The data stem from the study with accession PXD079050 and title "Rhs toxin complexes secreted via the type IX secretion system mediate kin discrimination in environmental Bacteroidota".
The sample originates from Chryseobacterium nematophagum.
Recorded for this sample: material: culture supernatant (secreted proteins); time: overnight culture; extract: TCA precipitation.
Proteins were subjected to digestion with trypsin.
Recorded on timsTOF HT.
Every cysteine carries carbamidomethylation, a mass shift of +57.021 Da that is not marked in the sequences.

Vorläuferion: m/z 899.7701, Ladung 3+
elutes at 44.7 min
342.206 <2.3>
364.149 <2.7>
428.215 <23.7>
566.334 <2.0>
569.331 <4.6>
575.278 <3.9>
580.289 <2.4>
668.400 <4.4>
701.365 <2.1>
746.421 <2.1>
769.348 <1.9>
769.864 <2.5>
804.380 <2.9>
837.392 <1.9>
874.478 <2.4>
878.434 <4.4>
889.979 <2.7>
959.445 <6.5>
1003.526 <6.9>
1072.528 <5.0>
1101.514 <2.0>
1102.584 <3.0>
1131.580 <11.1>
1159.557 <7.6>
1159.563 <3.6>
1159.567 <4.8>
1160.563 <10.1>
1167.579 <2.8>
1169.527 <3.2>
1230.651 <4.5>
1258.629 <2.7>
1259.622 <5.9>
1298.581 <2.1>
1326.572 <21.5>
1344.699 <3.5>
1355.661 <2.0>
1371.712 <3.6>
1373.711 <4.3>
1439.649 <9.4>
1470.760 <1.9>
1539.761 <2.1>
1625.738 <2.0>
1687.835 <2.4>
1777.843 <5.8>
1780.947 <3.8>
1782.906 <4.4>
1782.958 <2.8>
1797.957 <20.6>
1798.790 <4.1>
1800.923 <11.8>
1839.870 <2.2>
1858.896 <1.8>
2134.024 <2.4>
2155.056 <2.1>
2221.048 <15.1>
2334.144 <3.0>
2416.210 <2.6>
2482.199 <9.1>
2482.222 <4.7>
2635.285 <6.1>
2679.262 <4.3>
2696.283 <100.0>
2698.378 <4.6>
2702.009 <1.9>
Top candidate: SEFLSM(+15.99)KGDWEIVSIDYDKQYK
How sure: highly likely
Mods: oxidation on M6
Monoisotopic mass: 2696.2680 Da
Precursor mass error: +7.6 ppm
Share of listed intensity explained: 24%
Bond coverage: 10 of 21
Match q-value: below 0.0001
Protein: Uncharacterized protein (D1632_14600, A0A3M7L867)
Protein positions: 33-54
Order taken from the database: S1-F3, M6-K7, G8-E11, D16-D18, K19-K22
Fragment assignments:
- b3, 364.149
- y4, 566.334
- y9++, 580.289
- b13++, 769.864
- b14-H2O++, 804.380
- parent-CH4SO+++, 878.434
- y7, 959.445
- y8, 1072.528
- y9, 1159.563
- y19++, 1167.579
- y10, 1258.629
- a11, 1298.581
- b11, 1326.572
- y11, 1371.712
- b12, 1439.649
- b14, 1625.738
- y15, 1858.896
- y17, 2134.024
- y18, 2221.048
- y19, 2334.144
Probably co-isolated: LVELNVQEQCINVIK/2 at m/z 899.99, with b5 569.331, b6 668.400, y6 746.421, y7 874.478, y8 1003.526, y9 1131.580, y10 1230.651, y11 1344.699